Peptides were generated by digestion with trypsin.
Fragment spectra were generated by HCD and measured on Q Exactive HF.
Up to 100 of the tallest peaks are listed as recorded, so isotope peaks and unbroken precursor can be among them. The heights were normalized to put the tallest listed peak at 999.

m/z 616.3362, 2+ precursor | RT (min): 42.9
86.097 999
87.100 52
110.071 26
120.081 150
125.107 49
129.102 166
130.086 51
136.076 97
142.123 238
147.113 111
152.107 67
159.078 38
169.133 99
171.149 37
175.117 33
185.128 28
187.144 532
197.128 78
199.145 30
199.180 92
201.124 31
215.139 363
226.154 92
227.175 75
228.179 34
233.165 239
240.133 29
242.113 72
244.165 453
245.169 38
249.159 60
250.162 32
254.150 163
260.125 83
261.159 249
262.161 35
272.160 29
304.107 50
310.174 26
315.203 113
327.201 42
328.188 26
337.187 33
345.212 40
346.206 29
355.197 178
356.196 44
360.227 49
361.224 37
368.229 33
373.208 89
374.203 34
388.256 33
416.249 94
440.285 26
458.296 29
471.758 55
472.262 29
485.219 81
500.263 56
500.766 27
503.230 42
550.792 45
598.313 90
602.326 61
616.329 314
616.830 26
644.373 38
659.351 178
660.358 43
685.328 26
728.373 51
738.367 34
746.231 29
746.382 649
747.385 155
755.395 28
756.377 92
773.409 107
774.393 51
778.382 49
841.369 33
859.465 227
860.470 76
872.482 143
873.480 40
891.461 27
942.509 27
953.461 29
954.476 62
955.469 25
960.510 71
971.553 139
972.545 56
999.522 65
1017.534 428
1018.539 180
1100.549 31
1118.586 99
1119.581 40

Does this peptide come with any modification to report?
No.

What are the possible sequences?
LTGTISGWTAPK
Assignment confidence: 0.99
Not ruled out: n/a

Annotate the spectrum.
86.097 → L/I immonium
746.382 → y7
187.144 → a2
244.165 → y2
1017.534 → y10
215.139 → b2
859.465 → y8
1018.539 → y10 isotope
659.351 → y6
355.197 → b4-H2O
129.102 → y1-H2O
254.150 → b3-H2O
747.385 → y7 isotope
315.203 → y3
147.113 → y1
1118.586 → y11
416.249 → y4
226.154 → y2-H2O
373.208 → b4
260.125 → int(TGT)
197.128 → b2-H2O
860.470 → y8 isotope
242.113 → int(TGT-H2O)
960.510 → y9
999.522 → y10-H2O
602.326 → y5
500.263 → y10-H2O 2+
471.758 → y9-H2O 2+
87.100 → L/I immonium isotope
728.373 → y7-H2O
130.086 → y1-NH3
550.792 → y11-H2O 2+
660.358 → y6 isotope
1119.581 → y11 isotope
345.212 → a4
159.078 → int(TG)
245.169 → y2 isotope
201.124 → int(IS)
272.160 → b3
472.262 → y9-H2O 2+ isotope
500.766 → y10-H2O 2+ isotope
942.509 → y9-H2O

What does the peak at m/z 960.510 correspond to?
Assignment for m/z 960.510: y9, i.e. the last 9 residues (TISGWTAPK), charge 1+.